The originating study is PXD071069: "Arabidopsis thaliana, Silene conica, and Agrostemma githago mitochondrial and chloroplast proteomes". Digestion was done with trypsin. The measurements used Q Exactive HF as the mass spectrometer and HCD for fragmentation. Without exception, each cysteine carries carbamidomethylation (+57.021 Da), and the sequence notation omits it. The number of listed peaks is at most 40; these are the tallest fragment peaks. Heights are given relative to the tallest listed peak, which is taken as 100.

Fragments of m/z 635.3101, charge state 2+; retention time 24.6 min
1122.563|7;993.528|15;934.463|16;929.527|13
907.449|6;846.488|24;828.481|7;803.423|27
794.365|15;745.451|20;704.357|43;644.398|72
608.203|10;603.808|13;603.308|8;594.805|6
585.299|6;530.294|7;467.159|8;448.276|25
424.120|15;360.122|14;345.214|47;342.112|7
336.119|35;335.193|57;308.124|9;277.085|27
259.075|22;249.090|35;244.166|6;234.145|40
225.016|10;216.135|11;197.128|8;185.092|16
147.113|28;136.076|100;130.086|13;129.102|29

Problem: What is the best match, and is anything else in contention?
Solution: M(+15.99)EM(+15.99)TTPVITSK, probability 99%

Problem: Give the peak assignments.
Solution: 129.102 y(1)-H2O, 130.086 y(1)-NH3, 147.113 y(1), 197.128 internal-PV, 216.135 y(2)-H2O, 234.145 y(2), 249.090 a(2), 259.075 b(2)-H2O, 277.085 b(2), 335.193 y(3), 360.122 b(3)-CH4SO, 424.120 b(3), 448.276 y(4), 603.308 p-CH4SO²⁺, 608.203 b(5)-H2O, 644.398 y(6), 745.451 y(7), 828.481 y(8)-H2O, 846.488 y(8), 929.527 y(9)-CH4SO, 993.528 y(9), 1122.563 y(10)

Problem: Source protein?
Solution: Heme-binding-like protein At3g10130, chloroplastic (At3g10130, Q9SR77, Arabidopsis thaliana), residues 193 to 203 (not unique: other genes encoding it, 2).

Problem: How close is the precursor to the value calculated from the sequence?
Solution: The m/z calculates to 635.3069, so the error is +5.1 ppm.